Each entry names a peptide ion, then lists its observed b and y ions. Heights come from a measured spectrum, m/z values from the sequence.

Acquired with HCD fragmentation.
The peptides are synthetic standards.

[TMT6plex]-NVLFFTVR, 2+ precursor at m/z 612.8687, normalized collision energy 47
<peaks>
175.119,930 "y1"
274.187,130 "y2"
344.213,900 "b1"
375.235,80 "y3"
443.282,1000 "b2"
522.303,70 "y4"
556.366,960 "b3"
669.372,70 "y5"
703.434,450 "b4"
782.456,60 "y6"
850.502,80 "b5"
881.524,30 "y7"
951.550,10 "b6"
</peaks>

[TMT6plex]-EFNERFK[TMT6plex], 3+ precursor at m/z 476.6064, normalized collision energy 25
<peaks>
262.176,110 "y2 2+"
340.226,1000 "y3 2+"
359.213,270 "b1"
376.276,700 "y1"
453.238,720 "b5 2+"
506.281,150 "b2"
523.344,690 "y2"
526.772,120 "b6 2+"
535.303,540 "y6 2+"
620.324,440 "b3"
749.367,470 "b4"
</peaks>

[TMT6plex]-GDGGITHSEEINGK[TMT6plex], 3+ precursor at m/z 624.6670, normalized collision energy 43
<peaks>
287.192,70 "b1"
376.276,250 "y1"
402.219,370 "b2"
433.297,580 "y2"
434.230,250 "b7 2+"
459.240,130 "b3"
477.746,230 "b8 2+"
516.262,1000 "b4"
542.267,110 "b9 2+"
547.340,650 "y3"
571.804,10 "y8 2+"
606.788,80 "b10 2+"
629.346,750 "b5"
660.424,230 "y4"
730.393,700 "b6"
789.467,100 "y5"
867.452,20 "b7"
918.509,60 "y6"
1005.541,90 "y7"
</peaks>